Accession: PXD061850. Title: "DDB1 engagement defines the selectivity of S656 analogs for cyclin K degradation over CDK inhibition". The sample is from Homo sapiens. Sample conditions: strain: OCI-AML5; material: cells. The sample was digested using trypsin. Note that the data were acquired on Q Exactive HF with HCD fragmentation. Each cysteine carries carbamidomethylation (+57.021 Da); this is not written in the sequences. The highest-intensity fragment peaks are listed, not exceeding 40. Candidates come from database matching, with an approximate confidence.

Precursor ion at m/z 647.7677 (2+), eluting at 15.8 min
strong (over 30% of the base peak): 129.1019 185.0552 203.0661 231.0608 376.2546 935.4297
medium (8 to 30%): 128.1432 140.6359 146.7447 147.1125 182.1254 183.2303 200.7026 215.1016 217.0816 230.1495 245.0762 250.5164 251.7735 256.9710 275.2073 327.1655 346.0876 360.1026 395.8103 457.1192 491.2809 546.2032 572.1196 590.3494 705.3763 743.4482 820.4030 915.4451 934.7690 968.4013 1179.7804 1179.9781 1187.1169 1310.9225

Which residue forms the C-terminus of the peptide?
Lysine, K.

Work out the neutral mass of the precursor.
With 1.00728 as the proton mass, (m/z − 1.00728) × 2 = 1293.521 Da.

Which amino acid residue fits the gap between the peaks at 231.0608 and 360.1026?
The residue matching the gap of 129.0418 is glutamate (E), residue mass 129.0426.

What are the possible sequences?
DDEDDDVDTKK (99%)

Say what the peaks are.
147.1125 [y1+], 275.2073 [y2+], 376.2546 [y3+], 491.2809 [y4+], 590.3494 [y5+], 705.3763 [y6+], 820.4030 [y7+], 935.4297 [y8+], 231.0608 [b2+], 360.1026 [b3+], 129.1019 [y1-H2O+], 457.1192 [b4-H2O+], 203.0661 [a2+], 346.0876 [internal-DDD]

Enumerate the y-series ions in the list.
y1, y2, y3, y4, y5, y6, y7 and y8.

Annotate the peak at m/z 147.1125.
You are looking at y1+ at m/z 147.1125, which corresponds to the last residue (K), charge 1+.

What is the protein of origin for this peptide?
Prothymosin alpha (PTMA, P06454), residues 94 to 104.

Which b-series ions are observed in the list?
b2 and b3.